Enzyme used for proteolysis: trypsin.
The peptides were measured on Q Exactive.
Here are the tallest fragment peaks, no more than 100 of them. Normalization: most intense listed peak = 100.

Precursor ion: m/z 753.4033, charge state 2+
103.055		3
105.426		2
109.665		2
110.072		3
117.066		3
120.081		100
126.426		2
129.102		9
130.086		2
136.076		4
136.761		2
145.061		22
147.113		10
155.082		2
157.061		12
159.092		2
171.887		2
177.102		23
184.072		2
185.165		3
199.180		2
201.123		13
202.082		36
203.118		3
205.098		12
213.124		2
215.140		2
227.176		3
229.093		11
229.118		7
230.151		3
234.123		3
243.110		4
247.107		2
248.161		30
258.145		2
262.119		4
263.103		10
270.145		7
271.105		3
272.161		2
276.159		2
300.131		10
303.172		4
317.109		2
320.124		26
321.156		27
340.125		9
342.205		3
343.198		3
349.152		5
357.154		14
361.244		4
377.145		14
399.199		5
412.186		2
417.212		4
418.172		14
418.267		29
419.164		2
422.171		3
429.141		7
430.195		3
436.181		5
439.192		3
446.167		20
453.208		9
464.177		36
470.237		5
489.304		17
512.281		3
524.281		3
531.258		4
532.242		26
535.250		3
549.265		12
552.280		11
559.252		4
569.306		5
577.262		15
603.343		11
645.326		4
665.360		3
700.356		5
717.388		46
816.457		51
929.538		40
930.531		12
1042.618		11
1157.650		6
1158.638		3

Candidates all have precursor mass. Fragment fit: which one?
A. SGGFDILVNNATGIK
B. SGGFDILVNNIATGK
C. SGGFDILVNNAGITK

C, namely SGGFDILVNNAGITK. b and y ions with a match: 14 for A, 13 for B and 16 for C.

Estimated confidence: almost certain, 99%
Identified fragments: 147.113 is y1, 248.161 is y2, 361.244 is y3, 418.267 is y4, 489.304 is y5, 603.343 is y6, 717.388 is y7, 816.457 is y8, 929.538 is y9, 1042.618 is y10, 1157.650 is y11, 145.061 is b2, 202.082 is b3, 349.152 is b4, 464.177 is b5, 577.262 is b6, 129.102 is y1-18, 130.086 is y1-17, 230.151 is y2-18, 700.356 is y7-17, 184.072 is b3-18, 446.167 is b5-18, 559.252 is b6-18, 117.066 is a2, 321.156 is a4, 436.181 is a5, 549.265 is a6, 177.102 is GF-28 internal, 199.180 is IL-28 internal, 201.123 is DI-28 internal, 205.098 is GF internal, 215.140 is IT internal, 227.176 is IL internal, 229.093 is NN internal, 229.118 is DI internal, 243.110 is NAG internal, 262.119 is GGF internal, 263.103 is FD internal, 272.161 is GIT internal, 300.131 is NNA internal, 320.124 is GFD internal, 343.198 is AGIT internal, 357.154 is NNAG internal, 377.145 is GGFD internal, 399.199 is VNNA internal, 120.081 is immonium F